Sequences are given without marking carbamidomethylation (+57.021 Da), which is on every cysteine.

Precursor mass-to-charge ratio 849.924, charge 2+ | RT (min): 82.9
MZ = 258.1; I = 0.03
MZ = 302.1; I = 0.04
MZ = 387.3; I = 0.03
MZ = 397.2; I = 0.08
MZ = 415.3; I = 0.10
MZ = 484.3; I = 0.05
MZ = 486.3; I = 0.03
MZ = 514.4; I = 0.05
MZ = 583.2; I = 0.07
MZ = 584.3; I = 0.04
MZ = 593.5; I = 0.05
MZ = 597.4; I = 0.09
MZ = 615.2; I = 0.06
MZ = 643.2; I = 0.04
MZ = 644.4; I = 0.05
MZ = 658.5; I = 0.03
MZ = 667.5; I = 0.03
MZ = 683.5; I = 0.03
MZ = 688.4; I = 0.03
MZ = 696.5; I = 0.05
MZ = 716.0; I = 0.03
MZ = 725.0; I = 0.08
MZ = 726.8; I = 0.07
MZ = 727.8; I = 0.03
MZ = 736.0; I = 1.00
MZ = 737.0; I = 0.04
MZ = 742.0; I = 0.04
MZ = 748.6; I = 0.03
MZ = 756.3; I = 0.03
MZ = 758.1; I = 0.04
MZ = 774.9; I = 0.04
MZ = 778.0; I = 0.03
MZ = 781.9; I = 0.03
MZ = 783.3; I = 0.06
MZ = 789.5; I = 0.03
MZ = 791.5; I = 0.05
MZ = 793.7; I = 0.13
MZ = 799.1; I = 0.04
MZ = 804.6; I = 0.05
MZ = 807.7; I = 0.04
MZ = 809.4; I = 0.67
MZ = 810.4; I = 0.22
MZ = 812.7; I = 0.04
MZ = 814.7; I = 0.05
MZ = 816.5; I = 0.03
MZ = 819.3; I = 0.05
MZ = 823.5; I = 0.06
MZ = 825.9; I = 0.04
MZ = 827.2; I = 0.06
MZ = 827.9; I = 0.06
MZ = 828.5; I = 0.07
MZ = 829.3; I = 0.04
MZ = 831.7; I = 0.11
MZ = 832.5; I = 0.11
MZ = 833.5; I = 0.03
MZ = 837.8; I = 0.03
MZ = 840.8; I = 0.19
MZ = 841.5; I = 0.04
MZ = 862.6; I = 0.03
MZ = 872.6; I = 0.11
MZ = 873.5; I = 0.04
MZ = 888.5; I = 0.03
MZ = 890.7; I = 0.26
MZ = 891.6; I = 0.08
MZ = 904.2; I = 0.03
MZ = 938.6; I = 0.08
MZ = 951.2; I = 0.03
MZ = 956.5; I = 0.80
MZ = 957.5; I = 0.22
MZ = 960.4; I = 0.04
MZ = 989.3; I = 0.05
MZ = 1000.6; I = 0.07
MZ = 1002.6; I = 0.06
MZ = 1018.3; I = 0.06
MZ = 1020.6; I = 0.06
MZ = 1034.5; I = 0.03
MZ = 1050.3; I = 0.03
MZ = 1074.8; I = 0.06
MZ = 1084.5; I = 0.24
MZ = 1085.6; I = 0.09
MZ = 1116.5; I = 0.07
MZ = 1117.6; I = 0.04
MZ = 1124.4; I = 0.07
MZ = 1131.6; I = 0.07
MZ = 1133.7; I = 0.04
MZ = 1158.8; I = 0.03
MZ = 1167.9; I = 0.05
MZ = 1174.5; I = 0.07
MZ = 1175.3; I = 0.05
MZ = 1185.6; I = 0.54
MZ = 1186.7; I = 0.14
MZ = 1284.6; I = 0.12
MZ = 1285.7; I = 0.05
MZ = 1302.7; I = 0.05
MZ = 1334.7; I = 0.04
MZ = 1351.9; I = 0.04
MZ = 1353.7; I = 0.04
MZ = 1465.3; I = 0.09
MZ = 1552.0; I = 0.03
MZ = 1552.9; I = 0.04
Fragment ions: 387.3 -> a(3), 397.2 -> y(3) or b(3)-H2O, 415.3 -> b(3), 486.3 -> a(4), 514.4 -> b(4), 583.2 -> y(5), 597.4 -> b(5)-H2O, 736.0 -> y(12)^2, 793.7 -> y(13)^2, 809.4 -> y(7), 810.4 -> y(7) iso1, 840.8 -> parent-H2O^2, 872.6 -> b(7)-H2O, 890.7 -> b(7), 891.6 -> b(7) iso1, 956.5 -> y(8), 957.5 -> y(8) iso1, 1084.5 -> y(9), 1085.6 -> y(9) iso1, 1116.5 -> b(9), 1117.6 -> b(9) iso1, 1185.6 -> y(10), 1186.7 -> y(10) iso1, 1284.6 -> y(11), 1302.7 -> b(11)
Candidate: IDWVTKFPEGEYSK
Chance of being right: 0.99
Chemical formula: C80H115N17O24 | Theoretical neutral mass: 1697.8301 Da | Intensity explained: 61% | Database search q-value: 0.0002 | From protein: Haloacid dehalogenase-like hydrolase (NWMN_2054, A0A0H3K9Q4) | Location: 151-164 | Taxon: Staphylococcus aureus | Observed mass: 1697.833 Da | Order not shown by the fragments: P8-E9, G10-E11, Y12-K14

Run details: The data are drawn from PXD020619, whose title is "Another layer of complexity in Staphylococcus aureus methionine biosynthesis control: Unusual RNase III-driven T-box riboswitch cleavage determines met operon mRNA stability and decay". The origin of the sample is Staphylococcus aureus subsp. aureus str. Newman. The sample: strain: Newman; material: cells; medium: chemically defined medium without methionine; treatment: methionine addition after methionine deprivation; dose: 10 mM methionine; time: 60 min after methionine addition; method: Orbitrap Elite, label-free. The peptides come from proteins digested with trypsin. Fragmentation = CID. Low-resolution MS/MS; allow 0.5 m/z on fragment masses.